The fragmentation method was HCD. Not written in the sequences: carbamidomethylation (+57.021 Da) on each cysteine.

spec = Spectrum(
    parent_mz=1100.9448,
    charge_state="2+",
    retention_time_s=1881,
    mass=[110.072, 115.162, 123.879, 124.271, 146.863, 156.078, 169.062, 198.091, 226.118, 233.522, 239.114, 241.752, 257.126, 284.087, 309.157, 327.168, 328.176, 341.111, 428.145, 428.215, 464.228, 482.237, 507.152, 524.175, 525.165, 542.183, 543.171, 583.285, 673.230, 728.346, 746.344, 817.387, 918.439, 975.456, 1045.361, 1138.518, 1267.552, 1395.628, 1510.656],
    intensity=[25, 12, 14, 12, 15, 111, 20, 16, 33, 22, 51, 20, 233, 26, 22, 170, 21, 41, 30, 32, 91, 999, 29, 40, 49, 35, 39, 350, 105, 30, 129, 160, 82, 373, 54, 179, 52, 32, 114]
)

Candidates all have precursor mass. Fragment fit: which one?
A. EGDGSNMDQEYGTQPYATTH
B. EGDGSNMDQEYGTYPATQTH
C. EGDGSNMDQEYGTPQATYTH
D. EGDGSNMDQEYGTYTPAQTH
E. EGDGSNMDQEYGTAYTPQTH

E fits best. Per candidate, the matched b and y ions number 9 for A, 9 for B, 9 for C, 9 for D and 12 for E.

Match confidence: near certain, 99%
Peaks accounted for:
  156.078 y(1)
  257.126 y(2)
  482.237 y(4)
  583.285 y(5)
  746.344 y(6)
  817.387 y(7)
  918.439 y(8)
  975.456 y(9)
  1138.518 y(10)
  1267.552 y(11)
  1395.628 y(12)
  1510.656 y(13)
  239.114 y(2)-H2O
  464.228 y(4)-H2O
  728.346 y(6)-H2O
  169.062 b(2)-H2O
  284.087 b(3)-H2O
  341.111 b(4)-H2O
  428.145 b(5)-H2O
  542.183 b(6)-H2O
  543.171 b(6)-NH3
  673.230 b(7)-H2O
  1045.361 b(10)-H2O
  226.118 internal PQ
  309.157 internal TPQ-H2O
  327.168 internal TPQ
  428.215 internal TPQT
  110.072 immonium H